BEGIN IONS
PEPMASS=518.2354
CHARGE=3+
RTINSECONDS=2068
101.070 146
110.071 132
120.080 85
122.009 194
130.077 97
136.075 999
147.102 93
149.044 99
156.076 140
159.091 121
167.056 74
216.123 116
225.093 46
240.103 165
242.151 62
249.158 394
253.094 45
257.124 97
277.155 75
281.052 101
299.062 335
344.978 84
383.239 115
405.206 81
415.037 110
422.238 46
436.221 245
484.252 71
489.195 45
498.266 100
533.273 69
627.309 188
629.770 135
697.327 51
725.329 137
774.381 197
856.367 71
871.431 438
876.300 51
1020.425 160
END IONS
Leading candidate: YLQQC(+45.99)PFEDHVK
Estimated confidence: 99%
Modifications: methylthio (MMTS) blocking on C5
Precursor mass error: -0.4 ppm
Share of listed intensity explained: 64%
Bond coverage: 7 of 11
Measured neutral mass: 1551.684 Da
Peptide ends: one end was not made by the enzyme
Order not shown by the fragments: Y1-L2, H10-K12
Fragment ions: Q immonium (101.070), H immonium (110.071), F immonium (120.080), Y immonium (136.075), int. LQ (242.151), a2+ (249.158), int. DH (253.094), int. QQ (257.124), b2+ (277.155), y3+ (383.239), y7++ (436.221), int. PFED (489.195), y4+ (498.266), b4+ (533.273), y5+ (627.309), y10-H2O++ (629.770), int. PFEDHV (725.329), y6+ (774.381), y7+ (871.431), y8+ (1020.425)

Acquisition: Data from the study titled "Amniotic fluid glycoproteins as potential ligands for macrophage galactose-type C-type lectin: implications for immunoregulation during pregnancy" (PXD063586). The sample originates from Homo sapiens. The study tests whether human amniotic fluid glycoproteins bind the macrophage galactose-type C-type lectin (MGL, CLEC10A), a possible immunoregulatory route during pregnancy. Amniotic fluid proteins were isolated by MGL pull-down and by the GalNAc-binding lectins WFL and VVL, and identified by LC-MS/MS. MGL-isolated proteins were also separated by gel into fractions. Sample conditions: material: amniotic fluid. Proteolytic enzyme: trypsin. MS/MS acquired on Orbitrap Exploris 480.